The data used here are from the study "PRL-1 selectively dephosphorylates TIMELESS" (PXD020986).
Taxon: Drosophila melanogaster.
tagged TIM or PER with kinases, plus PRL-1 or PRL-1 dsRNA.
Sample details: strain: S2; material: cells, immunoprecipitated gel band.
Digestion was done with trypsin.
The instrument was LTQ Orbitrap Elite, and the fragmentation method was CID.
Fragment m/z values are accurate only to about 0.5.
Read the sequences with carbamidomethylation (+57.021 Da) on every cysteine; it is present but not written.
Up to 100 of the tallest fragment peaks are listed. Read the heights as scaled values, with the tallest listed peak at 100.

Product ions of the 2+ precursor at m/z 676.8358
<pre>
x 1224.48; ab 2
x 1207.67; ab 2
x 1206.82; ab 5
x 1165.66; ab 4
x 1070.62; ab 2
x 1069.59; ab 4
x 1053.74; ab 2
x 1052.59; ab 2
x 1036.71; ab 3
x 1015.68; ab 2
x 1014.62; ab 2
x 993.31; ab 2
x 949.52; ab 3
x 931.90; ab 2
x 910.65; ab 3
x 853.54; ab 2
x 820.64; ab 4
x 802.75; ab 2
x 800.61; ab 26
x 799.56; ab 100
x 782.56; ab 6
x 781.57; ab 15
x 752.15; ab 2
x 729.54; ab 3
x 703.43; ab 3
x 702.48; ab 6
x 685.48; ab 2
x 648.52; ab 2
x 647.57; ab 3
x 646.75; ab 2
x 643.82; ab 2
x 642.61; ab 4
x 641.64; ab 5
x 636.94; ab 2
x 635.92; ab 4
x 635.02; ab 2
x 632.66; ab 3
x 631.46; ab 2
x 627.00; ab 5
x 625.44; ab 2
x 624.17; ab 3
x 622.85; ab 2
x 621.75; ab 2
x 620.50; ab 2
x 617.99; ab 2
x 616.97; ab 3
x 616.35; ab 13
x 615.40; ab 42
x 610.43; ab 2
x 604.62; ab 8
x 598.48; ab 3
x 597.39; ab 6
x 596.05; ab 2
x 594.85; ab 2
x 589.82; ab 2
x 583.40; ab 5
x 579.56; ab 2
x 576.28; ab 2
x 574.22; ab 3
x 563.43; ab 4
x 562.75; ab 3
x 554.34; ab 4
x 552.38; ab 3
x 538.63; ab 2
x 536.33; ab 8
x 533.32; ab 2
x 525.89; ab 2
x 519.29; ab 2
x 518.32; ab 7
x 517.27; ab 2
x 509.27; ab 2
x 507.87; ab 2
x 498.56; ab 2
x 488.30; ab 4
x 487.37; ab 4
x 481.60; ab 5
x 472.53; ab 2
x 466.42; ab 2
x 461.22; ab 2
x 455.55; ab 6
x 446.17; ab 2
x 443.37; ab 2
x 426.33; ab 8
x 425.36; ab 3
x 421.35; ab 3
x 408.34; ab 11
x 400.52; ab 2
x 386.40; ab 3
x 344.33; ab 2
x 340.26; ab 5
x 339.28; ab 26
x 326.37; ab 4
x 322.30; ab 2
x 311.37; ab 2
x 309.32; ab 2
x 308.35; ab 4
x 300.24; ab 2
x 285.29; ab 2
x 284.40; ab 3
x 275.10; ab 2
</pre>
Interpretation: [Gln->pyro-Glu]-QVQSQPSPPHHK (prob. 99%)
Mods: cyclisation to pyroglutamate on the N-terminus | Intensity explained: 58% | Bond coverage: 8 of 11 | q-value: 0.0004 | Residues whose order the peaks leave open: Q1-Q3, H11-K12
Interpreted peaks: y2 = 284.40, a3 = 311.37, b3 = 339.28, b4-H2O = 408.34, y3 = 421.35, b4 = 426.33, y9(2+) = 507.87, y4 = 518.32, y4 13C = 519.29, b5-H2O = 536.33, b5 = 554.34, y5-H2O = 597.39, y5 = 615.40, y5 13C = 616.35, y6-NH3 = 685.48, y6 = 702.48, y6 13C = 703.43, y7-H2O = 781.57, y7 = 799.56, y7 13C = 800.61, b10 = 1069.59, b10 13C = 1070.62